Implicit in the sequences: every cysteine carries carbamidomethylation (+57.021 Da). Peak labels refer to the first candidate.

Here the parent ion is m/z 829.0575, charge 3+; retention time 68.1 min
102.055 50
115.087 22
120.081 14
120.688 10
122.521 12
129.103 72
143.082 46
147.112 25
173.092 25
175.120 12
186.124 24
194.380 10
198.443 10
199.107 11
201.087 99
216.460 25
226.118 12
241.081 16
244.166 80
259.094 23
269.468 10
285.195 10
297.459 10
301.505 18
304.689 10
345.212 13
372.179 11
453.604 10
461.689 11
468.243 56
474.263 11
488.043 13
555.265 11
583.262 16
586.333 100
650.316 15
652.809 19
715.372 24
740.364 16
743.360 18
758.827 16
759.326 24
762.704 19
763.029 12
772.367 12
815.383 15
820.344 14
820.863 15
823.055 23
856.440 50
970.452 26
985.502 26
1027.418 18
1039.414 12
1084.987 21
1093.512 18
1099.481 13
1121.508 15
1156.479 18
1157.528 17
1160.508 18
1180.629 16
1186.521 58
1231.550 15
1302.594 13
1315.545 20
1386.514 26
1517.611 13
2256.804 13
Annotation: 147.11 = y1, 244.17 = y2, 345.21 = y3, 474.26 = y4, 740.36 = y6, 970.45 = y8, 1099.48 = y9, 1186.52 = y10, 1315.55 = y11, 758.83 = y13 2+, 1093.51 = y19 2+, 201.09 = b2, 743.36 = b7, 372.18 = b7 2+, 856.44 = b8, 650.32 = b12 2+, 1121.51 = b20 2+, 129.10 = y1-H2O, 1084.99 = y19-NH3 2+, 468.24 = b5-NH3, 173.09 = a2, 823.06 = p-H2O 3+, 102.06 = imm E, 759.33 = y13 2+ isotope
Candidates:
  AEVGKEELLSNESETEHEETPK - 99%
PTMs: none
Theoretical neutral mass: 2484.1504 Da
Intensity explained: 49%
Bonds covered: 14 of 21
Protein: Trafficking protein particle complex subunit 12 (TRAPPC12, A0A8V0XFJ5)
Protein positions: 114-135
Protein's organism: Gallus gallus

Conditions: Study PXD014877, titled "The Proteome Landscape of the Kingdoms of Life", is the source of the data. Experimental condition: organism: Gallus gallus; fraction: high-pH fraction 7. For digestion, trypsin was used. Fragmentation by HCD; spectra measured on Q Exactive.